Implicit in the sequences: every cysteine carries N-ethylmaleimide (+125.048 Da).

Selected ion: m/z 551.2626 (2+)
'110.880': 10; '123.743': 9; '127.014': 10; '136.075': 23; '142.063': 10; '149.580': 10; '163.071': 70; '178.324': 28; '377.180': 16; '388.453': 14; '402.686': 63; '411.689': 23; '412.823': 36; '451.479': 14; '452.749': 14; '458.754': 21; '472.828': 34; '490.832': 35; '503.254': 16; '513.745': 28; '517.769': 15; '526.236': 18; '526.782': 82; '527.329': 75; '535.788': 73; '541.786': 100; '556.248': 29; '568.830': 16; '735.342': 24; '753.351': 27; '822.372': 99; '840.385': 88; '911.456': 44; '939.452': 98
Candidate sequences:
1. RGTTSYSSVSG (0.99)
Modifications: none
Monoisotopic mass: 1100.5098 Da
Precursor error: +0.8 ppm
Share of listed intensity explained: 44%
Bonds covered: 5 of 10
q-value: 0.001
Precursor neutral mass: 1100.511 Da
Order taken from the database: R1-S5, Y6-S7
Peak assignments:
- immonium Y, 136.08
- y2, 163.07
- b7++, 377.18
- b8-H2O++, 411.69
- b5, 503.25
- b10++, 513.75
- b7-H2O, 735.34
- b7, 753.35
- b8-H2O, 822.37
- b8, 840.39
- a9, 911.46
- b9, 939.45

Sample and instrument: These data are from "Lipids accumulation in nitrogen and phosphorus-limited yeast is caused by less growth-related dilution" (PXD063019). Organisms in this study: Yarrowia lipolytica and Rhodotorula toruloides. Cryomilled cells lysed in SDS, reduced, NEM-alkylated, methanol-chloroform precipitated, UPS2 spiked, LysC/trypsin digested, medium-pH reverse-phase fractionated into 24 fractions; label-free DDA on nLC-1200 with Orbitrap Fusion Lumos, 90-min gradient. Conditions of this sample: strain: IFO0880; material: cells; method: label-free data-dependent acquisition, Orbitrap Fusion Lumos. Digestion of the proteins employed trypsin. Frag. method: HCD.